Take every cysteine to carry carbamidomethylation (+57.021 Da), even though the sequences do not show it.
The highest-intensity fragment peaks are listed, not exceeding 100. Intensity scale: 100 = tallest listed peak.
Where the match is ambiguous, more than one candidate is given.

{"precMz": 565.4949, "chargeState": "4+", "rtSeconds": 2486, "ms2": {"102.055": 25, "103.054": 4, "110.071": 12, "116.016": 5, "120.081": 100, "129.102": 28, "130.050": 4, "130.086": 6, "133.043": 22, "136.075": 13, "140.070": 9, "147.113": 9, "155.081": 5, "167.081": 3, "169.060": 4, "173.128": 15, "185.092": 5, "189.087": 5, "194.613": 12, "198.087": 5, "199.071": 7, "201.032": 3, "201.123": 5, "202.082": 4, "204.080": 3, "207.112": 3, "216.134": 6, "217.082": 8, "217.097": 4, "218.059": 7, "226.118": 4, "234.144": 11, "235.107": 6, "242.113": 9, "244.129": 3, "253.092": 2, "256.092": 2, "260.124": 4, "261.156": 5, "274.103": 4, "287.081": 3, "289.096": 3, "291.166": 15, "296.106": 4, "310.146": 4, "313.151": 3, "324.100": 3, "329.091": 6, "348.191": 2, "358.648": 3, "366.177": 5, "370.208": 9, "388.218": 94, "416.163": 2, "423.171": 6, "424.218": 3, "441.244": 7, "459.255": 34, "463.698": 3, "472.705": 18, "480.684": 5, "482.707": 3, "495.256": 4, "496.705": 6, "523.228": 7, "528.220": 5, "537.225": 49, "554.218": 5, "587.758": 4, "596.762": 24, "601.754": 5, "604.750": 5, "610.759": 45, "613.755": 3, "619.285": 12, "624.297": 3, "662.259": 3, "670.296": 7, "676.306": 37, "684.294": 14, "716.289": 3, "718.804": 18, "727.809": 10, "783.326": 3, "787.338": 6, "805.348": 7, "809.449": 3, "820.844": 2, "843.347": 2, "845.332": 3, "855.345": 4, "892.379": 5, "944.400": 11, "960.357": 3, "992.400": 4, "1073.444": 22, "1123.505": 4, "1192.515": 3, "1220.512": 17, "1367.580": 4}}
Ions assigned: y1 +K = 147.113, y2 +S = 234.144, y3 +G = 291.166, y4 +P = 388.218, y4²⁺ = 194.613, y5 +A = 459.255, y6 +C = 619.285, y6²⁺ = 310.146, y7 +G = 676.306, y8 +E = 805.348, y9 +S = 892.379, b3 +IN[Deamidated]H = 366.177, b7 = 944.400, b7²⁺ = 472.705, b8 +E = 1073.444, b8²⁺ = 537.225, b9 +F = 1220.512, b9²⁺ = 610.759, b10 +F = 1367.580, b10²⁺ = 684.294, b11²⁺ +S = 727.809, b13²⁺ +EG = 820.844, y1-H2O = 129.102, y1-NH3 = 130.086, y2-H2O = 216.134, y4-H2O = 370.208, y5-H2O = 441.244, y8-H2O = 787.338, b7-H2O²⁺ = 463.698, b8-H2O²⁺ = 528.220, b9-H2O²⁺ = 601.754, b11-H2O²⁺ = 718.804, b12-H2O²⁺ = 783.326, a2 = 201.123, a9 = 1192.515, PG internal = 155.081, SE-CO internal = 189.087, SE-H2O internal = 199.071, FS-CO internal = 207.112, SE internal = 217.082, FS-H2O internal = 217.097, GC internal = 218.059, APG internal = 226.118, FS internal = 235.107, PGS internal = 242.113, N[Deamidated]H internal = 253.092, SEG-H2O internal = 256.092, SEG internal = 274.103, GCA internal = 289.096, APGS internal = 313.151, E immonium = 102.055, H immonium = 110.071, F immonium = 120.081, C(cam) immonium = 133.043
Peptide call: IN[Deamidated]HCRFDEFFSEGCAPGSK (probable)
Modifications: deamidation on N2
Calculated mass: 2257.9521 Da
Precursor mass error: -0.7 ppm
Share of listed intensity explained: 78%
Bond coverage: 13 of 18
Protein: Serotransferrin (TF, P02787)
Taxon: Homo sapiens
Neutral mass: 2257.950 Da

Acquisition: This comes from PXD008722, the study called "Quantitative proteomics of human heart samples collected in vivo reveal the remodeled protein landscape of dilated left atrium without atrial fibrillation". Material from Homo sapiens was analysed. The sample: material: right atrium biopsy; clinical group: mitral valve regurgitation; fraction: 3. Protein digestion was performed with trypsin. MS2 spectra: HCD, acquired on Q Exactive.